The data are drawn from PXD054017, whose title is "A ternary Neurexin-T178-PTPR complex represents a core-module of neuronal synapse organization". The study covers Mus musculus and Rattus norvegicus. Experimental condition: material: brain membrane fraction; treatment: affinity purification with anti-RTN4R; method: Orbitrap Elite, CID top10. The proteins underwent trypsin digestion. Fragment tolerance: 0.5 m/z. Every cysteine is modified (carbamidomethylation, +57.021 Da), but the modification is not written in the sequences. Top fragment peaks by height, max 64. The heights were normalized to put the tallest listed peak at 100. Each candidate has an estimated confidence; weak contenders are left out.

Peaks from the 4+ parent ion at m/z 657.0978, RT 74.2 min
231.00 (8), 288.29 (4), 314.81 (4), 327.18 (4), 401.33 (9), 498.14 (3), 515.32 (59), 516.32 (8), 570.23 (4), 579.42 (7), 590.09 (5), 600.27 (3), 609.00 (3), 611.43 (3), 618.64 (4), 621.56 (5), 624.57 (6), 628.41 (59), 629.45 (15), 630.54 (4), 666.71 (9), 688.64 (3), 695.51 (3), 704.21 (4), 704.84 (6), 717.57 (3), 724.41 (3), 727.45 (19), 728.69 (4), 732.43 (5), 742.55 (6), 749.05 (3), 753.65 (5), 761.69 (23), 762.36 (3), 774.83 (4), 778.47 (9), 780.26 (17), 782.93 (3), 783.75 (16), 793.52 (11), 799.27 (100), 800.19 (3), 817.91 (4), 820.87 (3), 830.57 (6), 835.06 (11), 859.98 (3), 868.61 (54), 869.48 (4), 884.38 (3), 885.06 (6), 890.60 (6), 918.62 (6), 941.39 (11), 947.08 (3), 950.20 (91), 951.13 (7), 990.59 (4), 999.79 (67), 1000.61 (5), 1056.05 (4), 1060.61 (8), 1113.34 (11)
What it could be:
#1 TEISFRPNDPKSYEAYVLNIIR (prob. 99%)
Formula: C119H185N31O36 | Theoretical neutral mass: 2624.3599 Da | Share of listed intensity explained: 76% | Bonds covered: 9 of 21 | Stretches of unproven order: T1-E2, S4-D9, P10-A15, I21-R22
Peaks accounted for: 231.00: b2; 288.29: y2; 401.33: y3; 515.32: y4; 516.32: y4 isotope; 611.43: y5-NH3; 628.41: y5; 629.45: y5 isotope; 666.71: b17+++; 727.45: y6; 761.69: y19+++; 780.26: b20+++; 783.75: y13++; 799.27: y20+++; 868.61: b15++; 890.60: y7; 941.39: b16-NH3++ or b16-H2O++; 950.20: b16++; 999.79: b17++; 1056.05: b18++; 1060.61: b9; 1113.34: b19++